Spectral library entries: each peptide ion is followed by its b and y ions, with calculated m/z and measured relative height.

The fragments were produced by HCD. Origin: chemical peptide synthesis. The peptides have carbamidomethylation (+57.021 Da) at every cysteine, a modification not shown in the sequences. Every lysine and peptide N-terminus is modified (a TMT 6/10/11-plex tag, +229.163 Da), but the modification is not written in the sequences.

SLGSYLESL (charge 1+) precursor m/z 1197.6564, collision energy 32
317.202 23 b1
430.286 28 b2
487.308 22 b3
574.340 51 b4
737.403 88 b5
850.487 67 b6
979.530 100 b7
1066.562 36 b8

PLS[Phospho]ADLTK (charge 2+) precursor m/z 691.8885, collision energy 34
327.223 7 b1
376.276 63 y1
440.307 60 b2
477.323 39 y2
590.407 100 y3
705.434 24 y4
776.472 37 y5
793.369 9 b5
906.453 4 b6
943.470 4 y6

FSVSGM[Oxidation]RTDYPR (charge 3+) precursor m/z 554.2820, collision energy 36
175.119 36 y1
272.172 16 y2
377.239 9 b1
404.209 8 y6++
435.235 100 y3
464.271 21 b2
505.768 1 b7++
550.262 17 y4
563.339 17 b3
613.805 28 b9++
650.371 11 b4
651.310 19 y5
695.337 5 b10++
707.393 13 b5

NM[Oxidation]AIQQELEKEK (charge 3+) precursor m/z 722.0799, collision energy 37
344.213 78 b1
376.276 100 y1
431.792 70 y3++
491.249 22 b2
496.313 20 y4++
505.318 52 y2
552.855 74 y5++
562.286 32 b3
617.376 24 y6++
675.370 30 b4
681.406 28 y7++
745.435 46 y8++
801.977 40 y9++
803.428 16 b5
830.461 8 b10++
837.496 60 y10++
862.576 34 y3
894.982 16 b11++
931.487 8 b6
991.619 36 y4
1060.529 8 b7
1104.703 30 y5
1233.745 26 y6
1302.656 4 b9
1361.804 18 y7
1489.863 12 y8
1602.947 6 y9
1788.957 14 b11

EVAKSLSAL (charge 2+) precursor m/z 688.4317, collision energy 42
132.102 5 y1
203.139 4 y2
290.171 2 y3
359.213 100 b1
443.792 33 b4++
458.281 54 b2
487.308 65 b5++
529.318 46 b3
543.850 44 b6++
587.366 60 b7++
622.884 15 b8++
847.545 11 y6
886.576 4 b4
918.582 14 y7
973.608 3 b5
1017.651 15 y8